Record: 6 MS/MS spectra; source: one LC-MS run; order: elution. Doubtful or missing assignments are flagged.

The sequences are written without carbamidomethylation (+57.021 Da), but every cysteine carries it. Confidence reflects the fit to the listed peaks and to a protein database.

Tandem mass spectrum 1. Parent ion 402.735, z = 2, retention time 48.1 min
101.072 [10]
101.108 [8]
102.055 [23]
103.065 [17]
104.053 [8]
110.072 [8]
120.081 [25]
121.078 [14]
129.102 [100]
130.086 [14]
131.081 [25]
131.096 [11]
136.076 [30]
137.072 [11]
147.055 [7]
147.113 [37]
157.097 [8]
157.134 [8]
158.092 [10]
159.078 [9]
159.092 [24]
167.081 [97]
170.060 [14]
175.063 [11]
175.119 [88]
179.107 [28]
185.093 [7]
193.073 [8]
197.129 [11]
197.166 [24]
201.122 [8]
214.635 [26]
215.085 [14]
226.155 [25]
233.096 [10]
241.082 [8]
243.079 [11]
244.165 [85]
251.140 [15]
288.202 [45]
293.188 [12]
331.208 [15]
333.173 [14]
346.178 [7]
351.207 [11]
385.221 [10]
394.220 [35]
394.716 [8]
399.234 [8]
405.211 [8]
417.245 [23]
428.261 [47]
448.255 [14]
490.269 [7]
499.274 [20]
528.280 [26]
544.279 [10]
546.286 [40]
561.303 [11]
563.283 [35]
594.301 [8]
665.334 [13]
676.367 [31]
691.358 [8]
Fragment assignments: 147.113 [y1], 244.165 [y2], 448.255 [y4], 563.283 [y5], 676.367 [y6], 561.303 [b5], 129.102 [y1-H2O], 130.086 [y1-NH3], 226.155 [y2-H2O], 544.279 [b5-NH3], 101.108 [a1], 394.220 [precursor-NH3²⁺], 120.081 [imm F]
Best candidate: KIDGFPK, secure
Intensity explained: 32%
Cleavages seen: 5 of 6
Neutral mass: 803.455 Da

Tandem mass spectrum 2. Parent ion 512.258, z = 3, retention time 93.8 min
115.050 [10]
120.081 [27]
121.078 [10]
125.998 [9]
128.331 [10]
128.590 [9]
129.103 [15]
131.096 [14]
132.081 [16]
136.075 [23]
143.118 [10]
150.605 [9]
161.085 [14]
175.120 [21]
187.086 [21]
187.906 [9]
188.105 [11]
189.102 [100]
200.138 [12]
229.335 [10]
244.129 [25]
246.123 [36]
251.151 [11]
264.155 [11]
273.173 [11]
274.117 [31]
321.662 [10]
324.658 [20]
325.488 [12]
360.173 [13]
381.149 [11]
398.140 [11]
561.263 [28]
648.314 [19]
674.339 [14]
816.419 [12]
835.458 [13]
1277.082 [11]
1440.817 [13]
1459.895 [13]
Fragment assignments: 175.120 [y1], 188.105 [y3²⁺], 561.263 [y5], 674.339 [y6], 816.419 [y8], 381.149 [b4], 648.314 [b7], 324.658 [b7²⁺], 360.173 [b8²⁺]
Best candidate: HAGDPVAAAALADEAR, probable
Intensity explained: 22%
Cleavages seen: 7 of 15
Neutral mass: 1533.752 Da

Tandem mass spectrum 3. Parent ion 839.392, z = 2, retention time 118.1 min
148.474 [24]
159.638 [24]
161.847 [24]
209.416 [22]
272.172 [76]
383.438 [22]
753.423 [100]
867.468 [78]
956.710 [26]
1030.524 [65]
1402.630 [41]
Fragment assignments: 272.172 [y2], 753.423 [y7], 867.468 [y8], 1030.524 [y9]
Best candidate: SSTGDEAYNPDGLVPR, probable
Intensity explained: 64%
Cleavages seen: 4 of 15
Neutral mass: 1676.769 Da

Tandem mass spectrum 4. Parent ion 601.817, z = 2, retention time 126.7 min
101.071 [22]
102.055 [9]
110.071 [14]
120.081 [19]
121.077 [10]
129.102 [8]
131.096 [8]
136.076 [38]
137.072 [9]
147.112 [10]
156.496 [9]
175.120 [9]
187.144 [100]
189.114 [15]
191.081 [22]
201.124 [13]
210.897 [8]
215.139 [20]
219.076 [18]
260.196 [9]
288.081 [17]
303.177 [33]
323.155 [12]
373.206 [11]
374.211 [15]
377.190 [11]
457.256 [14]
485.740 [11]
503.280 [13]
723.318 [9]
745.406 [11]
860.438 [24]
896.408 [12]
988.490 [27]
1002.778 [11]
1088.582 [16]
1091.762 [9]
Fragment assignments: 147.112 [y1], 260.196 [y2], 503.280 [y4], 745.406 [y6], 373.206 [y6²⁺], 860.438 [y7], 988.490 [y8], 215.139 [b2], 129.102 [y1-H2O], 485.740 [y8-H2O²⁺], 187.144 [a2], 101.071 [imm Q], 102.055 [imm E]
Best candidate: TIQDEINELK, secure
Intensity explained: 44%
Cleavages seen: 6 of 9
Neutral mass: 1201.619 Da

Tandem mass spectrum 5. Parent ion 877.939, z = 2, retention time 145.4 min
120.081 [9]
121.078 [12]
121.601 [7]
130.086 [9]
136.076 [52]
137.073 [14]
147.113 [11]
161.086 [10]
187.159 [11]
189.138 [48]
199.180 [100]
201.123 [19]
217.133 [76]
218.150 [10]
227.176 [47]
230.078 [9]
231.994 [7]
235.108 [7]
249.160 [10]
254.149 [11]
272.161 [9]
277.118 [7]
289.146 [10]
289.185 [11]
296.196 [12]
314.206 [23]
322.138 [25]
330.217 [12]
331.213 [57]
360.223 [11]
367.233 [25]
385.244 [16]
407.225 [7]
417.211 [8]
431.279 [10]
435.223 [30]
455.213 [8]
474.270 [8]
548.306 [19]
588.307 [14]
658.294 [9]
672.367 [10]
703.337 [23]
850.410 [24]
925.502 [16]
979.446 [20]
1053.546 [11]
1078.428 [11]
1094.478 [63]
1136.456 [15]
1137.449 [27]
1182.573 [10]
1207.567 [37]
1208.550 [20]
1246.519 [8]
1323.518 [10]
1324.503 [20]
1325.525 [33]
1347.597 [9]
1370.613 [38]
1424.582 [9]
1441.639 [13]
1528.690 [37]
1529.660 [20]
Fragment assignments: 147.113 [y1], 218.150 [y2], 289.185 [y3], 360.223 [y4], 474.270 [y5], 588.307 [y6], 703.337 [y7], 850.410 [y8], 979.446 [y9], 1094.478 [y10], 1207.567 [y11], 1370.613 [y12], 1441.639 [y13], 1528.690 [y14], 227.176 [b2], 314.206 [b3], 385.244 [b4], 548.306 [b5], 130.086 [y1-NH3], 201.123 [y2-NH3], 272.161 [y3-NH3], 296.196 [b3-H2O], 367.233 [b4-H2O], 199.180 [a2], 230.078 [int DN], 235.108 [int AY], 277.118 [int EF], 322.138 [int SAY], 435.223 [int ISAY], 120.081 [imm F], 136.076 [imm Y]
Best candidate: IISAYLDEFDNNAAAK, secure
Intensity explained: 57%
Cleavages seen: 14 of 15
Neutral mass: 1753.863 Da

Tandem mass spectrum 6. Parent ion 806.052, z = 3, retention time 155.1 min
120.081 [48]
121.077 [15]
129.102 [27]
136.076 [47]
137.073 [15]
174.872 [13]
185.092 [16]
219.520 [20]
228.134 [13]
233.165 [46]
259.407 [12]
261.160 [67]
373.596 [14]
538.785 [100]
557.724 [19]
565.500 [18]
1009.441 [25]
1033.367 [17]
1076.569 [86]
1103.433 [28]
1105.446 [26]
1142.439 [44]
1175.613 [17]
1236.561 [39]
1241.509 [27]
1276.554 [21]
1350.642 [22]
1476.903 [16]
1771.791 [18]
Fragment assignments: 1076.569 [y10], 538.785 [y10²⁺], 1175.613 [y11], 1142.439 [b9], 1241.509 [b10], 129.102 [y1-H2O], 136.076 [imm Y]
Best candidate: M(+15.99)DSHIYTDYVVPPSYDSLLGK, uncertain
Neutral mass: 2415.134 Da

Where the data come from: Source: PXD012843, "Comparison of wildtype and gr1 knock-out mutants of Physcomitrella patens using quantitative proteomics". Sample organism: Physcomitrium patens. Recorded for this sample: material: protonema; treatment: high light; time: 1 h; mixed genotypes: wild type background (plastid roGFP2 sensor line) and gr1 knockout. The sample was digested using trypsin. Fragmentation was carried out by HCD, with Q Exactive as the instrument.